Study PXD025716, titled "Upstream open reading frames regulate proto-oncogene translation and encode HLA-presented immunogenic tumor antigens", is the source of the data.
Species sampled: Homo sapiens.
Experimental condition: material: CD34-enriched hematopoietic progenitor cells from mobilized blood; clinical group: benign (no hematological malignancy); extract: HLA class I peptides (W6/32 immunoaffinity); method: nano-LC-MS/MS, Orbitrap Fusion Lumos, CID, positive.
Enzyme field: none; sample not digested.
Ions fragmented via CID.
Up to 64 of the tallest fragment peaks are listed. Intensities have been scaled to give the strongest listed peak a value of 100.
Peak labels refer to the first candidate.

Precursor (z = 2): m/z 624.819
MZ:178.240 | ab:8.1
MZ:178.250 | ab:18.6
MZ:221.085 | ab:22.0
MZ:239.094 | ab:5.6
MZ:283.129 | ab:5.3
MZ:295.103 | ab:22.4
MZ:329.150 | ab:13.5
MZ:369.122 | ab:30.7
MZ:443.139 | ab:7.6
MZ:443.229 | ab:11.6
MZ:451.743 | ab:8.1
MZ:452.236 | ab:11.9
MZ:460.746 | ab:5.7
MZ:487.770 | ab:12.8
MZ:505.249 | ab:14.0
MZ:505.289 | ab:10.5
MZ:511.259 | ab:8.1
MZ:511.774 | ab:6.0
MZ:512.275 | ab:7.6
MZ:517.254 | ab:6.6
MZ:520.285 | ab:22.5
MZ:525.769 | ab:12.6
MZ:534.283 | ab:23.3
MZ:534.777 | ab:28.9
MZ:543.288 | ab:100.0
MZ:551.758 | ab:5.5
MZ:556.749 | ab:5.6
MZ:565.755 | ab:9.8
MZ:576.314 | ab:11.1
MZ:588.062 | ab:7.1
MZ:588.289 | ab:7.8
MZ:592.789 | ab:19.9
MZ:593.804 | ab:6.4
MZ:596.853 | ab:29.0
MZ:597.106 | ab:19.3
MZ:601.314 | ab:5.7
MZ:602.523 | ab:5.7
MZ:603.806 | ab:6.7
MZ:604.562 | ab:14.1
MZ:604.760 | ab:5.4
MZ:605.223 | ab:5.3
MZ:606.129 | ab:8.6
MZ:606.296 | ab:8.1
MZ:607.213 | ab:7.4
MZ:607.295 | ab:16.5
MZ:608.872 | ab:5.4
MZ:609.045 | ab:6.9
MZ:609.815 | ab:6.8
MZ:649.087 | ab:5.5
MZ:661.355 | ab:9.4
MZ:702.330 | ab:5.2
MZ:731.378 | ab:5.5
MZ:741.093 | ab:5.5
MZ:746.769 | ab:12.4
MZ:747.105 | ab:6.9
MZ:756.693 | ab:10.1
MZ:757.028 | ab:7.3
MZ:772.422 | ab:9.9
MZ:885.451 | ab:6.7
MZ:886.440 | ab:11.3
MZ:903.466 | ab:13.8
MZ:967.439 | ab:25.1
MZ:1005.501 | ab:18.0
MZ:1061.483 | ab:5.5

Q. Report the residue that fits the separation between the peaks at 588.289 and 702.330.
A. The spacing comes out at 114.041. That corresponds to asparagine (N), residue mass 114.043.

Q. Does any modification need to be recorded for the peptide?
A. The answer is no.

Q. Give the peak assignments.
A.
329.150,y2
588.289,y4
702.330,y5
1005.501,y7
661.355,b5
460.746,b7^2
534.283,b8^2
772.422,b6-NH3
903.466,b7-NH3
451.743,b7-H2O^2
452.236,b7-NH3^2
525.769,b8-NH3^2

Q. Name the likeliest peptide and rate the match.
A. SRFRNKMFY (0.99)

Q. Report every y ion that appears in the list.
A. y2, y4, y5 and y7.

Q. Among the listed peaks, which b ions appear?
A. b5, b7 and b8.